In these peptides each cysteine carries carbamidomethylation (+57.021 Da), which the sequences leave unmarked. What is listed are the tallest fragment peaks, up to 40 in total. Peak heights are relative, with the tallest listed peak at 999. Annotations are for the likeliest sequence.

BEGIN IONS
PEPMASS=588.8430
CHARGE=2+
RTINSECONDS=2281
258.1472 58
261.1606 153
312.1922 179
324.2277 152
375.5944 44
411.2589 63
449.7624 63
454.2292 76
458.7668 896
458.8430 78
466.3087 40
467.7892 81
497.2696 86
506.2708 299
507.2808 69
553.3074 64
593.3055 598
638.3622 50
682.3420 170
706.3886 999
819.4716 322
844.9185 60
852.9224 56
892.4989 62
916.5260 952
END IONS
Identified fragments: 506.2708 y4, 593.3055 y5 +S, 706.3886 y6 +L, 819.4716 y7 +L, 916.5260 y8 +P, 458.7668 y8²⁺, 261.1606 b2 +LF, 449.7624 y8-H2O²⁺, 324.2277 int(PLL), 411.2589 int(PLLS)
First choice: LFPLLSPFSR
Probability: 0.99
Share of listed intensity explained: 79% | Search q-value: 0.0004

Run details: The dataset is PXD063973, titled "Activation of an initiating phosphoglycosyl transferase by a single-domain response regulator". The analysed material came from Myxococcus xanthus DK 1622. Digestion of the proteins employed trypsin. Mass spectrometer: Orbitrap Exploris 480. Fragmentation method: HCD.